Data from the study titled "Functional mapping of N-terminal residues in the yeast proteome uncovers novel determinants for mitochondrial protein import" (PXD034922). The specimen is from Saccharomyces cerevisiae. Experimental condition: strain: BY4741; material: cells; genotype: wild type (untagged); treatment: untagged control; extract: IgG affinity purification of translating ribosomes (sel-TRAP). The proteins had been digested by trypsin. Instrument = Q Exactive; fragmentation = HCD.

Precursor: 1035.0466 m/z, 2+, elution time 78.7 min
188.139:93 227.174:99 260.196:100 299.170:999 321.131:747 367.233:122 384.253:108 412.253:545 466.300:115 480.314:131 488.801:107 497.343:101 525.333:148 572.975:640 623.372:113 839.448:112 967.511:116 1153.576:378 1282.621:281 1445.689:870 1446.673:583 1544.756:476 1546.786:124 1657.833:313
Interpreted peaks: 260.196 [y2]; 623.372 [y5]; 839.448 [y7]; 967.511 [y8]; 1153.576 [y9]; 1282.621 [y10]; 1445.689 [y11]; 1544.756 [y12]; 1657.833 [y13]; 299.170 [b3]; 412.253 [b4]; 525.333 [b5]; 497.343 [a5]; 227.174 [int(LL)]
Suggested sequence: LGQLLVYEWQSESYILK
How sure: 99%
Elemental formula: C98H149N21O28
Monoisotopic mass: 2068.0881 Da
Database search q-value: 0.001
Protein match: Periodic tryptophan protein 2 (PWP2, P25635)
Residues: 324-340
Observed mass: 2068.079 Da